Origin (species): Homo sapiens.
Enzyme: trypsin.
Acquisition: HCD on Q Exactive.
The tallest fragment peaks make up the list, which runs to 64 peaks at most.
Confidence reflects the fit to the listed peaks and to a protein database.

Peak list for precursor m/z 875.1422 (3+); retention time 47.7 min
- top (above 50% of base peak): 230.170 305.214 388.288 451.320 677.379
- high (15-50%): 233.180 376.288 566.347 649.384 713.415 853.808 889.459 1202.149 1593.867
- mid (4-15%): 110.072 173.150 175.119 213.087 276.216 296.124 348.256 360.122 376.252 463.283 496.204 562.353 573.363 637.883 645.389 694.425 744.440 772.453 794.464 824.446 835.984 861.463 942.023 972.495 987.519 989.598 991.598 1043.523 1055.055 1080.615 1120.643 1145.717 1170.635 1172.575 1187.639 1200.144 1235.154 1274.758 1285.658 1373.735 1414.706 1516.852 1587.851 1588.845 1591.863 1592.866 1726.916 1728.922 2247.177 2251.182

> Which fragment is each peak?
451.320 is y1+, 566.347 is y2+, 713.415 is y3+, 1145.717 is y4+, 573.363 is y4++, 1274.758 is y5+, 637.883 is y5++, 694.425 is y6++, 794.464 is y8++, 677.379 is b3+, 889.459 is b5+, 972.495 is b6-CH4SO+, 1172.575 is b8-CH4SO+, 1285.658 is b9-CH4SO+, 1414.706 is b10-CH4SO+, 649.384 is a3+, 861.463 is a5+, 853.808 is prec-CH4SO+++, 360.122 is int PDM(+15.99), 645.389 is int DK(+304.21)P, 824.446 is int EK(+304.21)FD, 305.214 is whole tag

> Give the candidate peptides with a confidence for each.
(+42.01)-SDK(+304.21)PDM(+15.99)AEIEK(+304.21)FDK(+304.21) (99%)
Further peaks fit a co-eluting peptide: (+304.21)-ASVTVGGEQISAIGR, charge 2, m/z 875.00; its peaks: 175.119 is y1+, 463.283 is b2+, 562.353 is b3+, 744.440 is y7+, 987.519 is y10+, 1187.639 is y12+, 1373.735 is y14+